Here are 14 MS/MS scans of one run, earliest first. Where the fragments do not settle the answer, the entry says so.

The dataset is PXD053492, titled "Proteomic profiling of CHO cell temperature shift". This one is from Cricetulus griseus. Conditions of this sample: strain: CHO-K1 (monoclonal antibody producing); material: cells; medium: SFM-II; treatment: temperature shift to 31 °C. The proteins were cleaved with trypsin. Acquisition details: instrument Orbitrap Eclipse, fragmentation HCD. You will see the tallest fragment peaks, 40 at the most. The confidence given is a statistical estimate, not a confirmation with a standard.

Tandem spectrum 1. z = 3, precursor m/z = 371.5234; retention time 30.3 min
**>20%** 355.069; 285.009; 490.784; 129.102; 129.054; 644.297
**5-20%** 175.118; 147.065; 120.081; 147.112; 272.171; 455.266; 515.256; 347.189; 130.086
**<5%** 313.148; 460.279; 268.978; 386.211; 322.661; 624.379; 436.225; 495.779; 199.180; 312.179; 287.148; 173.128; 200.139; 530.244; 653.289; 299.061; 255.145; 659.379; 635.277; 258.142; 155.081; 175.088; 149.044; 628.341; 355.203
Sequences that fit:
1) AEHDSLLAEK - 90%
Modifications: none
Theoretical neutral mass: 1111.5510 Da
Intensity explained: 15%
Explained peaks:
y1-H2O	129.102
y1	147.112
y3	347.189
y1-NH3	130.086
y4	460.279
b6	653.289
b6-H2O	635.277
y2-H2O	258.142

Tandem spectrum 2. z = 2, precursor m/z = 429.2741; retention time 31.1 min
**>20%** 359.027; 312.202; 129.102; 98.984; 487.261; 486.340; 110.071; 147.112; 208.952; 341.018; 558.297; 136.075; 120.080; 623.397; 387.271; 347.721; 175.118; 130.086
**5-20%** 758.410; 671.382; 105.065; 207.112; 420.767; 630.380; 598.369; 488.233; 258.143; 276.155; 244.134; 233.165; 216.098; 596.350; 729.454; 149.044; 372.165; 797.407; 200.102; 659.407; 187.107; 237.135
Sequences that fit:
1) KVLELAGK - 90%
Modifications: none
Theoretical neutral mass: 856.5382 Da
Intensity explained: 19%
Explained peaks:
y1-H2O	129.102
y1	147.112
y1-NH3	130.086
parent-NH3^2	420.767
y6	630.380
y3-NH3	258.143
y7	729.454
y2-NH3	187.107
Probably mixed in: YAHVVLR, 2+, precursor 429.25. Ions: y1 175.118, b3 372.165, y3 387.271, y4 486.340, y5 623.397

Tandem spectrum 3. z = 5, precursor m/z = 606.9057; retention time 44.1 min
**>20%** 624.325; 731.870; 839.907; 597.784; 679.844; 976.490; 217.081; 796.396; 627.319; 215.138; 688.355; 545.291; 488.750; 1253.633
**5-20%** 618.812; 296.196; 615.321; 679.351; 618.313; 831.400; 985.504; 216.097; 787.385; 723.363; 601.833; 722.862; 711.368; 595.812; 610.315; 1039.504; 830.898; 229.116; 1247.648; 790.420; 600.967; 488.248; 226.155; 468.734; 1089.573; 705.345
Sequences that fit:
1) LTVENSPKPETGVSESQGTLGEEEEKKK - 90%
Modifications: none
Theoretical neutral mass: 3029.5041 Da
Intensity explained: 88%
Explained peaks:
y11^2	624.325
y13^2	731.870
y15^2	839.907
y12-NH3^2	679.844
y8	976.490
int. SE	217.081
y14^2	796.396
b12^2	627.319
b2	215.138
y12^2	688.355
y9^2	545.291
y8^2	488.750
b12	1253.633
b12-NH3^2	618.812
b3-H2O	296.196
y11-H2O^2	615.321
y12-H2O^2	679.351
b12-H2O^2	618.313
y15-NH3^2	831.400
int. SQ	216.097
y14-H2O^2	787.385
b7-H2O	723.363
y13-H2O^2	722.862
b14-H2O^2	711.368
y10^2	595.812
int. PKPETG	610.315
y15-H2O^2	830.898
int. VE	229.116
y11	1247.648
y6	790.420
y13^3	488.248
int. PK	226.155
y9	1089.573

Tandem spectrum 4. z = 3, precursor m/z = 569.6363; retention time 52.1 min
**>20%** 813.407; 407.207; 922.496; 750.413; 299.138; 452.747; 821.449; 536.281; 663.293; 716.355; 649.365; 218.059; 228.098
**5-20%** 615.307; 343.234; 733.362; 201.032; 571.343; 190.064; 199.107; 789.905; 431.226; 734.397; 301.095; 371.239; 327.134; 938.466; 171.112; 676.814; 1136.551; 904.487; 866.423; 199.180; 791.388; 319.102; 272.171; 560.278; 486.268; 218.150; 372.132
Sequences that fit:
1) KLITDPTFKPC[Carbamidomethyl]QMK - 90%
Modifications: carbamidomethylation on C11
Theoretical neutral mass: 1705.8895 Da
Intensity explained: 11%
Explained peaks:
y5	663.293
y12^2	733.362
b5	571.343
y13^2	789.905
y7	938.466
y11^2	676.814
y9	1136.551
y6	791.388
y9-NH3^2	560.278
Probably mixed in: YYPTEDVPR, 2+, precursor 570.27. Ions: y2 272.171, b2 327.134, y3 371.239, y4 486.268, y5 615.307, y6 716.355, y7 813.407

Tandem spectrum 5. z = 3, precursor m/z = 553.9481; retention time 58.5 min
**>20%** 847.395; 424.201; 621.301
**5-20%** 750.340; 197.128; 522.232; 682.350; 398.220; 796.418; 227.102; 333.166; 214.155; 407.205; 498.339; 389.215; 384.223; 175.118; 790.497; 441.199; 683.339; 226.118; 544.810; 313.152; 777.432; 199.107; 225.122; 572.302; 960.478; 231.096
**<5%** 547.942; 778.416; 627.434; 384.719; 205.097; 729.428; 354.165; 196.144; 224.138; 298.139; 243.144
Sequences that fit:
1) QLESNKIPEVDMTR - 99%
Modifications: none
Theoretical neutral mass: 1658.8298 Da
Intensity explained: 71%
Explained peaks:
y7	847.395
y7^2	424.201
y5	621.301
y6	750.340
y4	522.232
b6-H2O	682.350
b7-H2O^2	398.220
b7-NH3	796.418
int. PE	227.102
a2	214.155
y3	407.205
y1	175.118
b4-NH3	441.199
b6-NH3	683.339
int. PE-CO	199.107
b2-NH3	225.122
y8	960.478
parent-H2O^3	547.942
b3-NH3	354.165
b2-H2O	224.138
int. NK	243.144

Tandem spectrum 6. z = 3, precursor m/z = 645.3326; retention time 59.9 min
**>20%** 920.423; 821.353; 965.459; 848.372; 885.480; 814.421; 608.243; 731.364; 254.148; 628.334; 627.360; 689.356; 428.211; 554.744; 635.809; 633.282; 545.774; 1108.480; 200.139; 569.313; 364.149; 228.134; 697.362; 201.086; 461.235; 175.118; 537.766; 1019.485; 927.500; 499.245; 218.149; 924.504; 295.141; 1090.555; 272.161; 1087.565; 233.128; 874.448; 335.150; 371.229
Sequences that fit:
1) LKQLTIEPYSQEEAER - 90%
Modifications: none
Theoretical neutral mass: 1932.9793 Da
Intensity explained: 14%
Explained peaks:
y7	848.372
y9^2	554.744
y5	633.282
y9	1108.480
y1	175.118

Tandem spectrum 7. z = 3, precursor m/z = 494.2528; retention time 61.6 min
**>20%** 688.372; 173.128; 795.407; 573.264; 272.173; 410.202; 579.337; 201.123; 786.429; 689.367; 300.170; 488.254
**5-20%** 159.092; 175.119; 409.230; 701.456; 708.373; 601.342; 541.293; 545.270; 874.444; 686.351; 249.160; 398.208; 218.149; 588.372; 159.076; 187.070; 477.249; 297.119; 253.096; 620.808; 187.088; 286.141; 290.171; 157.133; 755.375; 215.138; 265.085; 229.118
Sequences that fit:
1) M[Oxidation]PNITLTYDIQR - 45%
2) HGHNRNGQAHVPR at M+1 - 5%
More than one sequence is compatible with the scan.
Explained peaks, taking the likeliest candidate:
y6	795.407
b5	573.264
parent-H2O^3	488.254
y1	175.119
a5	545.270
b6	686.351
y6^2	398.208

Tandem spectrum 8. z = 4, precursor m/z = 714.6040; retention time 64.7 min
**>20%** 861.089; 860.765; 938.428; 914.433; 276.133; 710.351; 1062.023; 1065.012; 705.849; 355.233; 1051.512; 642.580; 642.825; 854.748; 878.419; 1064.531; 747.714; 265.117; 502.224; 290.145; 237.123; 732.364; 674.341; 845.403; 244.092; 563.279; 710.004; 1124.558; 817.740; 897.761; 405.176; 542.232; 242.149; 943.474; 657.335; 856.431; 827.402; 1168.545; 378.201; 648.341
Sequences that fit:
1) GSSGPTQINQVVSHPNQPLSITAHDDR - 90%
Modifications: none
Theoretical neutral mass: 2854.3958 Da
Intensity explained: 34%
Explained peaks:
y8	914.433
parent-NH3^4	710.351
b11-H2O	1051.512
y19^2	1064.531
y20^3	747.714
y2	290.145
y13^2	732.364
y15^3	563.279
y10	1124.558
b24^3	817.740
y3	405.176
y4	542.232
y17^2	943.474
y23^3	856.431
y7	827.402

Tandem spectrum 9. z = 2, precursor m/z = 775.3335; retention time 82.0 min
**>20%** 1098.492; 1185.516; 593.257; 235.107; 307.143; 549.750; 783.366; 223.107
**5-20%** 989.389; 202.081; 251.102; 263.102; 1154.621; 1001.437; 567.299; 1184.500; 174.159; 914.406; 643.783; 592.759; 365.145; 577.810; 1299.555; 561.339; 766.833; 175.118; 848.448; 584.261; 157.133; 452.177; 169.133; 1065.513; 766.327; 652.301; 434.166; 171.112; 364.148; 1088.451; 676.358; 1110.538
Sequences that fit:
1) YSNSPSMTDFLC[Carbamidomethyl]K - 99%
Modifications: carbamidomethylation on C12
Theoretical neutral mass: 1548.6589 Da
Intensity explained: 71%
Explained peaks:
y9	1098.492
y10	1185.516
y10^2	593.257
int. DF-CO	235.107
y2	307.143
y9^2	549.750
y6	783.366
a2	223.107
int. SN	202.081
b2	251.102
int. DF	263.102
y8	1001.437
y4	567.299
y7	914.406
b3	365.145
y11	1299.555
parent-H2O^2 13C	766.833
y10-H2O^2	584.261
b4	452.177
parent-H2O^2	766.327
b4-H2O	434.166
int. TDF	364.148

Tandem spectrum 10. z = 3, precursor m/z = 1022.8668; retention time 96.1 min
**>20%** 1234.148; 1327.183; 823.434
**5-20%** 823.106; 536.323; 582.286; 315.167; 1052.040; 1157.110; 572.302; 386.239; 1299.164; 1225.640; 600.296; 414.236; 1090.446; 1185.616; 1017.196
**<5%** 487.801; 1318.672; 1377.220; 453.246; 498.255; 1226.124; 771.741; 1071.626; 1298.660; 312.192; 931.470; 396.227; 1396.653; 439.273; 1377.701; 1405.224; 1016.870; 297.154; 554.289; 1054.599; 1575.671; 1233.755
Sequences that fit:
1) SGLGVGEPGPLGGSGAGESQMGLPPPPAALRPR - 90%
Modifications: none
Theoretical neutral mass: 3065.5717 Da
Intensity explained: 77%
Explained peaks:
y26^2	1234.148
y28^2	1327.183
y10^2	536.323
b7-H2O	582.286
b4	315.167
y22^2	1052.040
y24^2	1157.110
a7	572.302
a5	386.239
y27^2 13C	1299.164
y26-NH3^2	1225.640
b7	600.296
b5	414.236
y25^2	1185.616
parent-NH3^3	1017.196
y9^2	487.801
y28-NH3^2	1318.672
b6-H2O	453.246
y10	1071.626
y27^2	1298.660
b5-H2O	396.227
y8^2	439.273
y30^2	1405.224
parent-H2O^3	1016.870
b4-H2O	297.154
y10-NH3	1054.599

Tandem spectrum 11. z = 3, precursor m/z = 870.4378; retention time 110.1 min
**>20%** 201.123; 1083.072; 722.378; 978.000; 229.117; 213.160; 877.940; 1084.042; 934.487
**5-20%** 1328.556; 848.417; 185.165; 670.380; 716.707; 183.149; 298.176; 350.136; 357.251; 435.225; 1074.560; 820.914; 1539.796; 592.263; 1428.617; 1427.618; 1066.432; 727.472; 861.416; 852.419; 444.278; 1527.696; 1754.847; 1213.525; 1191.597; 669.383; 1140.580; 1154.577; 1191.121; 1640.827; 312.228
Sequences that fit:
1) DITDPLSLNTC[Carbamidomethyl]TDEAHVVLASPLK - 90%
Modifications: carbamidomethylation on C11
Theoretical neutral mass: 2608.3054 Da
Intensity explained: 63%
Explained peaks:
a2	201.123
y20^2	1083.072
y18^2	978.000
b2	229.117
int. VL	213.160
y16^2	877.940
y17^2	934.487
int. VL-CO	185.165
int. PLS	298.176
y3	357.251
y20-NH3^2	1074.560
y15^2	820.914
y14	1539.796
b13-H2O	1428.617
y7	727.472
y4	444.278
y16	1754.847
b11-NH3	1213.525
y21^2	1140.580
y22^2	1191.121
y15	1640.827
int. VVL	312.228

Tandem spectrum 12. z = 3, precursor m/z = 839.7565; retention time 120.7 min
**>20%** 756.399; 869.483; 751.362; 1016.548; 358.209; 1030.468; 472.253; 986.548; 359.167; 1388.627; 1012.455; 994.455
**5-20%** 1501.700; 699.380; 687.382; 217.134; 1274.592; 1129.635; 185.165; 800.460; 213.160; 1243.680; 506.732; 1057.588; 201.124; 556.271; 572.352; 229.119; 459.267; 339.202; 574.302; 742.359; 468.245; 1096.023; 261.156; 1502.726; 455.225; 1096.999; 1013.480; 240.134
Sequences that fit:
1) [Gln->pyro-Glu]-QKVEGSESTTPFNLFIGNLNPNK - 99%
Modifications: cyclisation to pyroglutamate on the N-terminus
Theoretical neutral mass: 2516.2547 Da
Intensity explained: 70%
Explained peaks:
y7	756.399
y8	869.483
b14^2	751.362
y9	1016.548
y3	358.209
b10	1030.468
y4	472.253
b13	1388.627
b10-H2O	1012.455
y6	699.380
b12	1274.592
y10	1129.635
y11	1243.680
b10-H2O^2	506.732
int. VE-CO	201.124
int. VE	229.119
b3	339.202
b14-H2O^2	742.359
b4	468.245
y2	261.156
y4-NH3	455.225
b2	240.134

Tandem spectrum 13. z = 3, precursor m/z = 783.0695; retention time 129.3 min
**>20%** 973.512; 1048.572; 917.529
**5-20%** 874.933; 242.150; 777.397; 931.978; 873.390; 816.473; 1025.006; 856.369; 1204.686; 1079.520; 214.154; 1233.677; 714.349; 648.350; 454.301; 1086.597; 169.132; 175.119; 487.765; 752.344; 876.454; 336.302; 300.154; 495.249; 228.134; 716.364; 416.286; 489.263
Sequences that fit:
1) QLDVSSNELQFLPVELC[Carbamidomethyl]SLR - 90%
Modifications: carbamidomethylation on C17
Theoretical neutral mass: 2346.1889 Da
Intensity explained: 46%
Explained peaks:
y8	973.512
b2	242.150
y6	777.397
b8	873.390
b8-NH3	856.369
a2	214.154
y5	648.350
y9	1086.597
y1	175.119
y7	876.454

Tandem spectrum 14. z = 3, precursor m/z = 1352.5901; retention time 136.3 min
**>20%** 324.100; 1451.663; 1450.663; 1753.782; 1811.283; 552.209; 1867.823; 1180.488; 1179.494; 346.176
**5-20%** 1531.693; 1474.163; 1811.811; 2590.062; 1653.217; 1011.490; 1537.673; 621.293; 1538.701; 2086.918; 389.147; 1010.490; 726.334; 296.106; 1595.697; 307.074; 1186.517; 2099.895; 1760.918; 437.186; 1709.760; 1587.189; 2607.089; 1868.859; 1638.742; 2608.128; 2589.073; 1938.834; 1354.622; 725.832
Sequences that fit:
1) YC[Carbamidomethyl]LDSLDEDSFDIIHFFGNETSPGGNDFEIYADPR - 90%
Modifications: carbamidomethylation on C2
Theoretical neutral mass: 4054.7480 Da
Intensity explained: 53%
Explained peaks:
b2	324.100
y13 13C	1451.663
y13	1450.663
b4	552.209
b22-NH3 13C	2590.062
y8 13C	1011.490
y14	1537.673
y5	621.293
int. C[Carbamidomethyl]LD	389.147
y8	1010.490
y13^2 13C	726.334
a2	296.106
b17-H2O	2099.895
b3	437.186
y15	1638.742
b22-NH3	2589.073
y18	1938.834
y13^2	725.832